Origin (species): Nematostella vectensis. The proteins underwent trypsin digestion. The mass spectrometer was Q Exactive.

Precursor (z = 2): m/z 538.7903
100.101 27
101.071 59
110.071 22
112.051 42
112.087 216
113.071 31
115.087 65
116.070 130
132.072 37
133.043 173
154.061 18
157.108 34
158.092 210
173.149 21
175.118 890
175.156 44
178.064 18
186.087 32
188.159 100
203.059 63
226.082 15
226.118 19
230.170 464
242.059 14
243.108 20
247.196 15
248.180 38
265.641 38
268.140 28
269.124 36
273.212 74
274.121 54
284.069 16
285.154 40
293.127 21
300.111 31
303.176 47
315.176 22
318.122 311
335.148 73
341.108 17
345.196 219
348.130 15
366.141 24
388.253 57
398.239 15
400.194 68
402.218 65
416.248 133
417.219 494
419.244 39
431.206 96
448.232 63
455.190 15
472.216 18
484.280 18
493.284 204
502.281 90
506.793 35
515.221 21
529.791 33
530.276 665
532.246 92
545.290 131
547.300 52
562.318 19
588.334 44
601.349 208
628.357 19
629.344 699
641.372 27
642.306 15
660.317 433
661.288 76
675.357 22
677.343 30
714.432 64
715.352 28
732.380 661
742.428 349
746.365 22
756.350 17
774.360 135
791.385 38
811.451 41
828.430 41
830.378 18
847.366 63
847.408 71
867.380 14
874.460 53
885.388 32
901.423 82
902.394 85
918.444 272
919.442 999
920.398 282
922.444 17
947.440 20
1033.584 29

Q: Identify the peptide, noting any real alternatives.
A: [TMT6plex]-DGQVLC[Carbamidomethyl]R [confident]

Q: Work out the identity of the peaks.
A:
ion	m/z
y1 +R	175.118
y2 +C[Carbamidomethyl]	335.148
y3 +L	448.232
y4 +V	547.300
y5 +Q	675.357
y6 +G	732.380
b1 +[TMT6plex]-D	345.196
b2 +G	402.218
b3 +Q	530.276
b4 +V	629.344
b5 +L	742.428
y1-H2O	157.108
y1-NH3	158.092
y2-NH3	318.122
y3-NH3	431.206
y4-NH3++	265.641
y6-NH3	715.352
a3	502.281
a4	601.349
a5	714.432
int. GQ	186.087
int. LC[Carbamidomethyl]	274.121
int. GQV	285.154
int. GQVL	398.239
Q immonium	101.071
R-NH3 immonium	112.087
C(cam) immonium	133.043
cleaved tag	230.170

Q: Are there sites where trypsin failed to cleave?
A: No missed sites.

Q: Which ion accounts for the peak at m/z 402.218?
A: The peak at m/z 402.218 comes from b2, that is, the first 2 residues (DG), charge 1+.

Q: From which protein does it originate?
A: Transgelin (NEMVEDRAFT_v1g161196, A7RPC0), residues 58 to 64; it is shared, with other genes numbering 1.